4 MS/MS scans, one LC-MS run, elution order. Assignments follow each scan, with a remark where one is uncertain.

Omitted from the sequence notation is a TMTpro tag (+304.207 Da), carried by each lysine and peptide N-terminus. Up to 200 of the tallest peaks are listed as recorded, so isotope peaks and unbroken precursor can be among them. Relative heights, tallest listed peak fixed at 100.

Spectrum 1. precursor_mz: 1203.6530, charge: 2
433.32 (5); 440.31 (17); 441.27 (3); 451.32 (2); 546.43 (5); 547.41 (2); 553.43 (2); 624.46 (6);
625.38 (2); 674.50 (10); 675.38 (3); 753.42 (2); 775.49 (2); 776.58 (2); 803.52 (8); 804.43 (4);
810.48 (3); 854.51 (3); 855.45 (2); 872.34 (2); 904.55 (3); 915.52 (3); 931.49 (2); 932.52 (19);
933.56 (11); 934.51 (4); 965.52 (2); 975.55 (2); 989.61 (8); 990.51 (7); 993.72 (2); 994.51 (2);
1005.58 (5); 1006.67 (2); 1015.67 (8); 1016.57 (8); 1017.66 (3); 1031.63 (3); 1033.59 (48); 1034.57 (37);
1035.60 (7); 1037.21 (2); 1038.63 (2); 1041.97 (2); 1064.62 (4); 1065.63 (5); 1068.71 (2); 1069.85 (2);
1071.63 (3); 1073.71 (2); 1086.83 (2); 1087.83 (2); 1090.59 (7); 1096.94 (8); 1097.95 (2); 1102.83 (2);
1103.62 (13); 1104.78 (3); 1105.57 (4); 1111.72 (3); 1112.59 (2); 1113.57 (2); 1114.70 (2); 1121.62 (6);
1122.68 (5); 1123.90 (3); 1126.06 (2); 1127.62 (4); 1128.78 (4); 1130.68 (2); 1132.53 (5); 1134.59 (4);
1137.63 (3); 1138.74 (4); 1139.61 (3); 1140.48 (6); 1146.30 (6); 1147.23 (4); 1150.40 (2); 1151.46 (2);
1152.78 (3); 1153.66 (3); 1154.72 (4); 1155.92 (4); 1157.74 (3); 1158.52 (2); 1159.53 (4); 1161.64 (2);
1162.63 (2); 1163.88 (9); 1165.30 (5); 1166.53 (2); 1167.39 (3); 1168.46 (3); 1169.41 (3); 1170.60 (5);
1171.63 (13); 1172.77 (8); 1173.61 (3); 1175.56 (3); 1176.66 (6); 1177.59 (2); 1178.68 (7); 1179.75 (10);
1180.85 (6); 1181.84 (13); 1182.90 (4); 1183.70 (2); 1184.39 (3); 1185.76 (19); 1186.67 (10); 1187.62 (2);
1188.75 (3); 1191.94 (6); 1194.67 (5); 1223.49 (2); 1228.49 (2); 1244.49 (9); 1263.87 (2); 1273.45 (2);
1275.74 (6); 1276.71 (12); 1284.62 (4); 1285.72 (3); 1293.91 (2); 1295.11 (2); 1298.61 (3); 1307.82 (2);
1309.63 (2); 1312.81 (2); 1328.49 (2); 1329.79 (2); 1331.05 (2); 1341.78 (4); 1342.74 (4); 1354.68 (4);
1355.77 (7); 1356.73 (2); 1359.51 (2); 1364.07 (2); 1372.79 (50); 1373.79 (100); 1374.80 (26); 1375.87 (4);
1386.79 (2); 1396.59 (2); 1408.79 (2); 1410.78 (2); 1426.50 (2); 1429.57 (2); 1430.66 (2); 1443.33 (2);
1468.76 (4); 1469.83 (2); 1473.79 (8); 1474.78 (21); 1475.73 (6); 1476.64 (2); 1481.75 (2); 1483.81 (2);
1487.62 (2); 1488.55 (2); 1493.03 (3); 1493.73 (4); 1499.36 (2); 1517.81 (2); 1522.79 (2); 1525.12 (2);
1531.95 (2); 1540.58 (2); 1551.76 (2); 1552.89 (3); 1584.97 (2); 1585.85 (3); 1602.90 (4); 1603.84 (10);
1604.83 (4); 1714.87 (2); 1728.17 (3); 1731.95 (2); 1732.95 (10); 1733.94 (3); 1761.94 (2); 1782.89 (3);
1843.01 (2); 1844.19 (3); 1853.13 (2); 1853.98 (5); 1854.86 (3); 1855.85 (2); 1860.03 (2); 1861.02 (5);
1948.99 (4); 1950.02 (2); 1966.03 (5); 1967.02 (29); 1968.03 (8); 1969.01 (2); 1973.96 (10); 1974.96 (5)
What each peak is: nothing assigned
Call: no peptide assigned

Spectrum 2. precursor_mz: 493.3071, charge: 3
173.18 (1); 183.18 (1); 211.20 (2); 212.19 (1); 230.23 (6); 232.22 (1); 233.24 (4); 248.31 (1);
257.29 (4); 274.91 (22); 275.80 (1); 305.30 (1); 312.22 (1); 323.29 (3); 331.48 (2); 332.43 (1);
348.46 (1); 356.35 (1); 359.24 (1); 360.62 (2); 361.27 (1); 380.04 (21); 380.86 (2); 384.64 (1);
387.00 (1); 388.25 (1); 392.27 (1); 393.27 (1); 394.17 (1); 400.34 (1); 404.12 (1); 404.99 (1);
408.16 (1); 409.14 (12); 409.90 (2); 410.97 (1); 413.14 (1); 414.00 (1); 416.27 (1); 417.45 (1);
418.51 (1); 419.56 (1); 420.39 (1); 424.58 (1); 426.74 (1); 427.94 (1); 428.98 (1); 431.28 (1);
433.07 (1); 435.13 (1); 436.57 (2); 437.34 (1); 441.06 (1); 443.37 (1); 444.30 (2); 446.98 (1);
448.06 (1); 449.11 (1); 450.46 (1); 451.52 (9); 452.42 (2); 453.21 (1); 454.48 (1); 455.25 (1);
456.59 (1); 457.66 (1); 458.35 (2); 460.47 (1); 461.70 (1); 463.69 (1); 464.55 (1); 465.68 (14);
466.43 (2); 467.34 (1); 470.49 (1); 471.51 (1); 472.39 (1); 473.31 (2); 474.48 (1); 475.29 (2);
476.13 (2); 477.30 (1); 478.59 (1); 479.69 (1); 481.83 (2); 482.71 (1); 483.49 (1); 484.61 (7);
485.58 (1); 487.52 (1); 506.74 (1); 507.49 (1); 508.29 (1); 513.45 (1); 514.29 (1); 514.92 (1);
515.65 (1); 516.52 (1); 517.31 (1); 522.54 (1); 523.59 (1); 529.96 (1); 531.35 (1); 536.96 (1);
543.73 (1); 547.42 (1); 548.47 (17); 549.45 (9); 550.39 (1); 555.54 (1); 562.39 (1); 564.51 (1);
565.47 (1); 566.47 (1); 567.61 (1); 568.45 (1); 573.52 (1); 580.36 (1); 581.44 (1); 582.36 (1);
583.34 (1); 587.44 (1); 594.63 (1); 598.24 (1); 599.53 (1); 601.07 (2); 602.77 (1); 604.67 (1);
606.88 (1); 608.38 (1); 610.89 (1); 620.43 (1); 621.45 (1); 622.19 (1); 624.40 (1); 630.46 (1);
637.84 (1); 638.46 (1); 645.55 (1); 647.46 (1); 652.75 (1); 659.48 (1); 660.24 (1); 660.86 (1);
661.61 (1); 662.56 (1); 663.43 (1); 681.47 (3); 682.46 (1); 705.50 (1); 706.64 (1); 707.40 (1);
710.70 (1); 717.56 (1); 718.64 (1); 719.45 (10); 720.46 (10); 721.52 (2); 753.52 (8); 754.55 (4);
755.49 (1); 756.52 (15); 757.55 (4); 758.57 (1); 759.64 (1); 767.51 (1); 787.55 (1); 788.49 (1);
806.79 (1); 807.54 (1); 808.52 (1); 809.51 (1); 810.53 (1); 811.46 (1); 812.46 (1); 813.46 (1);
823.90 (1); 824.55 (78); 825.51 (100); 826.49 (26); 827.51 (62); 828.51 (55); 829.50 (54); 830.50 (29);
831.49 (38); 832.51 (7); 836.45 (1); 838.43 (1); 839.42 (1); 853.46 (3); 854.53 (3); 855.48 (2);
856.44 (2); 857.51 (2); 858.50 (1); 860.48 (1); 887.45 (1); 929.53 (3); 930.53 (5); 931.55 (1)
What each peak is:
mz,ion
451.52,y1 +K
548.47,y2 +P
274.91,y2²⁺
929.53,y6
719.45,b4
409.14,b5²⁺ +P
930.53,b6 +N
465.68,y6²⁺ or b6²⁺
452.42,y1+i
931.55,b6+i
Call: PFAVPNPK (prob. 55%); WEVPLPK with an M+1 precursor (prob. 5%); none of these (prob. 40%)
The evidence is split between these peptides.

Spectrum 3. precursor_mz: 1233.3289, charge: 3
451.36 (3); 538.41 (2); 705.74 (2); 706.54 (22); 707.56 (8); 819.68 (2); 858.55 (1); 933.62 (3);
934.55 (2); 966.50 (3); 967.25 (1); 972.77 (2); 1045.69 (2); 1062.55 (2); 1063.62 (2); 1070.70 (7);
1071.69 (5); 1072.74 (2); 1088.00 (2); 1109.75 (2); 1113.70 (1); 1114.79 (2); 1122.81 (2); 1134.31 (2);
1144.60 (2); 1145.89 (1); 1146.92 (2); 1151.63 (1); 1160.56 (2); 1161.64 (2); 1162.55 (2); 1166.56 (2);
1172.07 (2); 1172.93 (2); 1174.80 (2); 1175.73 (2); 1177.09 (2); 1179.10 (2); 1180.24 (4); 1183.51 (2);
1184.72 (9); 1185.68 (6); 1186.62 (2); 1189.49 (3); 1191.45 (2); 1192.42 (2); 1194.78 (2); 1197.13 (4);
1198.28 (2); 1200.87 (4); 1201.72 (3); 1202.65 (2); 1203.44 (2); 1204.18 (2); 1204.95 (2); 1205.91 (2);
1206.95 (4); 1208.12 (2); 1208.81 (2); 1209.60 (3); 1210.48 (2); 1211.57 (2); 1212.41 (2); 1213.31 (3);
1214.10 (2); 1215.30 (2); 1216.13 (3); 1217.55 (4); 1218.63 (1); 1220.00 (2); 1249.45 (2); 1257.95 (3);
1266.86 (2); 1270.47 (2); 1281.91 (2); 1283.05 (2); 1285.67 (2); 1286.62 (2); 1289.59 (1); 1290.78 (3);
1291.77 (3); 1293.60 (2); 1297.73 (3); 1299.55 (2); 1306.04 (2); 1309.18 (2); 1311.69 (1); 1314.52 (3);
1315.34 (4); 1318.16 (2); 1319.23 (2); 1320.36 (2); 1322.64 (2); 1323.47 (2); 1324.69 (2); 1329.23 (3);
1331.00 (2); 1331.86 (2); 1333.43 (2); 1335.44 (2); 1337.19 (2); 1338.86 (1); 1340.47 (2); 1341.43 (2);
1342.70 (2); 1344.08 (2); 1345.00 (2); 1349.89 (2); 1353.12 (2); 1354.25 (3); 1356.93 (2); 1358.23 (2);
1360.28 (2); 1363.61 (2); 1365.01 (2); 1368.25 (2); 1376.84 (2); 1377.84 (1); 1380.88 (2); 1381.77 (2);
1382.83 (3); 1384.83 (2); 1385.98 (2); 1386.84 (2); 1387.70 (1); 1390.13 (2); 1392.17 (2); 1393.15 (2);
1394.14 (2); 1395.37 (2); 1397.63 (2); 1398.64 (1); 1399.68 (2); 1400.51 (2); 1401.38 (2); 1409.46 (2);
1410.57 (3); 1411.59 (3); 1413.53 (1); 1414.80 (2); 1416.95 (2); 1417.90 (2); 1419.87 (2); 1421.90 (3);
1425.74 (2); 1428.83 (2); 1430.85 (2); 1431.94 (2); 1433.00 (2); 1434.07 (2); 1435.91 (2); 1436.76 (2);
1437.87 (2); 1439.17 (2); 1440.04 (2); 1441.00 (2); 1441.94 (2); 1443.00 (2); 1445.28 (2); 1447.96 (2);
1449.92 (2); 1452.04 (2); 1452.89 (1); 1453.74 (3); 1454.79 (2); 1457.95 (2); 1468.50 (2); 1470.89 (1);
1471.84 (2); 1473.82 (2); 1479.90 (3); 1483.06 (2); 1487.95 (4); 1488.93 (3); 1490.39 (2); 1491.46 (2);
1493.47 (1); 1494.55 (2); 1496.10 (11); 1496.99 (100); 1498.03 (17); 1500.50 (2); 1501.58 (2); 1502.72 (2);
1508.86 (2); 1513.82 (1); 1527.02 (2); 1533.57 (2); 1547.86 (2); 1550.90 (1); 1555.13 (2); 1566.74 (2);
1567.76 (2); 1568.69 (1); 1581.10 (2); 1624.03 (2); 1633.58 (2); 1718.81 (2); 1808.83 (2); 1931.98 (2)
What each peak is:
mz,ion
451.36,y1 +K
706.54,y4 +PAS
819.68,y5 +L
1290.78,y9
1453.74,y10 +Y
1208.81,y19²⁺
1070.70,b7
1184.72,b8 +N
1204.18,b19²⁺
1496.10,b24²⁺
707.56,y4+i
1071.69,b7+i
1185.68,b8+i
1454.79,y10+i
Call: VYGSFLVNPESGYNVSLLYDLENLPASK with an M+1 precursor (prob. 70%); VYGSFLVNPESGYN[Deamidated]VSLLYDLENLPASK (prob. 10%); none of these (prob. 20%)
The extra dalton could be deamidation or an isotope peak.
Species: Homo sapiens

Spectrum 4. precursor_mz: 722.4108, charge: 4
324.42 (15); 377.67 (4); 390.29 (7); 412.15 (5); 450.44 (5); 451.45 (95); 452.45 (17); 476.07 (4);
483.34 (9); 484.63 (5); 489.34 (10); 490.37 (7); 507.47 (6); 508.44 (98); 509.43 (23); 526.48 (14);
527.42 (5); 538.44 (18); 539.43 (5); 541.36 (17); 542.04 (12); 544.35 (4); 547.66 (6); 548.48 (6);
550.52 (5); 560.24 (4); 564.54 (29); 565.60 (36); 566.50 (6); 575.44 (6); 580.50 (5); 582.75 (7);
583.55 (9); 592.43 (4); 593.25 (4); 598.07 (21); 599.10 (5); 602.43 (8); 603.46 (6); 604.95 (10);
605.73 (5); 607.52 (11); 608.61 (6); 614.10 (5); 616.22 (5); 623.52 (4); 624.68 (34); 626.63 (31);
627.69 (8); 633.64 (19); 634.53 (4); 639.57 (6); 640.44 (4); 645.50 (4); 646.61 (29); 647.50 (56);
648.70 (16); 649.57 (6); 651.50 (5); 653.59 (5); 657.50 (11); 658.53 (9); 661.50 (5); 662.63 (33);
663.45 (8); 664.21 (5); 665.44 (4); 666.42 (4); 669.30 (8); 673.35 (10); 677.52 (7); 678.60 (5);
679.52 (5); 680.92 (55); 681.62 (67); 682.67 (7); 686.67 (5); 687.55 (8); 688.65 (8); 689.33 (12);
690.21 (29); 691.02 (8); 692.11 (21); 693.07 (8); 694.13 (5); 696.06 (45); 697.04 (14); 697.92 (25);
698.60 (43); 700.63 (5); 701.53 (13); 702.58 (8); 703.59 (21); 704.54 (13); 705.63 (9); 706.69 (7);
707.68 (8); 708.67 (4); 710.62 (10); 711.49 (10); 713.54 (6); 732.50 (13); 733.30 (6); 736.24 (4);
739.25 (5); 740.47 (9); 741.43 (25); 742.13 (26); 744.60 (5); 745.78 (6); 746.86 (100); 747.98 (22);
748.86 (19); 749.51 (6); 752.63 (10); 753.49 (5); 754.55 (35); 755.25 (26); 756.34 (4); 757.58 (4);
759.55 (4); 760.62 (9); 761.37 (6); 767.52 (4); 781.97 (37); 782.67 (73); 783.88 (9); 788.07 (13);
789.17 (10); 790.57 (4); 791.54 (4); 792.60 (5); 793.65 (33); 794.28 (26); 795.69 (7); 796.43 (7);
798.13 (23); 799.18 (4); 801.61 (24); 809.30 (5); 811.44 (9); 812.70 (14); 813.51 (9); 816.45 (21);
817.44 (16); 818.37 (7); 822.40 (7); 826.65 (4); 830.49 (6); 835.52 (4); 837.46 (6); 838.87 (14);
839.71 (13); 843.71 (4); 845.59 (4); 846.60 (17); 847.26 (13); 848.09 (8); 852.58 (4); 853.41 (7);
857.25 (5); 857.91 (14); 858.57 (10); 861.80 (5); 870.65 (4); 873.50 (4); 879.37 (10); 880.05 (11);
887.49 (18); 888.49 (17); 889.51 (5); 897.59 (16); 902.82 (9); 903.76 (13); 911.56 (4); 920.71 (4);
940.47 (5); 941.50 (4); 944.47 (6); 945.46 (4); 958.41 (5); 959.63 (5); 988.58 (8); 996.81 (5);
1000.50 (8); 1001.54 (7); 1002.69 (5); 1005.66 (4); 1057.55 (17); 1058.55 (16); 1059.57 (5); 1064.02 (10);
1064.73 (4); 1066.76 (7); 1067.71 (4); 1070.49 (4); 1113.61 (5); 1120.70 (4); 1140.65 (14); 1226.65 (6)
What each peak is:
mz,ion
451.45,y1 +K
508.44,y2 +G
607.52,y3 +V
754.55,y4 +F
662.63,y9²⁺
697.92,y10²⁺ +A
645.50,b3 +QVL
760.62,b4 +D
746.86,b10²⁺
781.97,b11²⁺ +A
452.45,y1+i
509.43,y2+i
608.61,y3+i
Call: QVLDQYLTLLADDPLEFVGK with an M+1 precursor (prob. 95%)
Calculated monoisotopic mass: 2884.6083 Da
Species: Homo sapiens

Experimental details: Origin (species): Homo sapiens. HEK293T cells were subjected to Torin1 treatment or withdrawal of single amino acids, and newly synthesized proteins were labelled with azidohomoalanine, enriched on streptavidin and quantified by TMTpro 16plex. Sample details: strain: HEK293T; material: cultured cells; extract: AHA-labelled newly synthesized proteins, streptavidin enrichment. Digestion: trypsin. These are CID spectra acquired on Orbitrap Fusion Lumos. Fragments were measured at unit resolution, so match them within 0.5 m/z.